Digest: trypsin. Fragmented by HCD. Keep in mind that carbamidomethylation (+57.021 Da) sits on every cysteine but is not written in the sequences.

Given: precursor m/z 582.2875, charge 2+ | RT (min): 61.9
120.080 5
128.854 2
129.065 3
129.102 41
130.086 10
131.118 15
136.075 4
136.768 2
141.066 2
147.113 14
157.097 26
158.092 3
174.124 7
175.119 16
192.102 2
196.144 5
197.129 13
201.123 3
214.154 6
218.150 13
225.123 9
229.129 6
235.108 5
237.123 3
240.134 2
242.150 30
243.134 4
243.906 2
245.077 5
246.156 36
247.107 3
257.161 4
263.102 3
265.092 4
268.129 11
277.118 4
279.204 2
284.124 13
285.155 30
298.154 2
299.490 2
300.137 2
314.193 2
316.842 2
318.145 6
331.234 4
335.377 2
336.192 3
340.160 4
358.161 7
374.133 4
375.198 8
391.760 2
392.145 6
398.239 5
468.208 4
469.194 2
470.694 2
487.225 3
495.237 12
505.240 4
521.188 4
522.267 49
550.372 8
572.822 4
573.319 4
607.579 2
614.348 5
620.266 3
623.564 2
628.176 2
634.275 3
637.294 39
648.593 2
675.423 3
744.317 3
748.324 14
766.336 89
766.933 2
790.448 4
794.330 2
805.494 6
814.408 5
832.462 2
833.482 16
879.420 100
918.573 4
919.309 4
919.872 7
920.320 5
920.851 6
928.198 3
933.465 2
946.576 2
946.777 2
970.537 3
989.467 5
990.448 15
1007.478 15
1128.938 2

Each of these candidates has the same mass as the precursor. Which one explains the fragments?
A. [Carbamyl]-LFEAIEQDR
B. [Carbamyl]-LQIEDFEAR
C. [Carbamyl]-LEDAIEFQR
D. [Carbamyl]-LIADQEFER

B = [Carbamyl]-LQIEDFEAR.

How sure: near certain, 99%
Explained peaks: 879.420 y7, 766.336 y6, 522.267 y4, 129.102 a1, 637.294 y5, 246.156 y2, 242.150 QI internal, 285.155 b2, 157.097 b1, 175.119 y1, 1007.478 y8, 990.448 y8-NH3, 748.324 y6-H2O, 495.237 y8-H2O++, 268.129 b2-NH3, 225.123 IE-H2O internal, 375.198 y3, 358.161 IED internal, 229.129 y2-NH3, 214.154 QI-CO internal, 392.145 EDF internal, 245.077 ED internal, 120.080 immonium F, 235.108 DF-CO internal, 398.239 b3, 277.118 FE internal, 243.134 IE internal, 505.240 y4-NH3, 257.161 a2, 374.133 EDF-H2O internal, 521.188 EDFE internal, 263.102 DF internal, 158.092 y1-NH3, 620.266 y5-NH3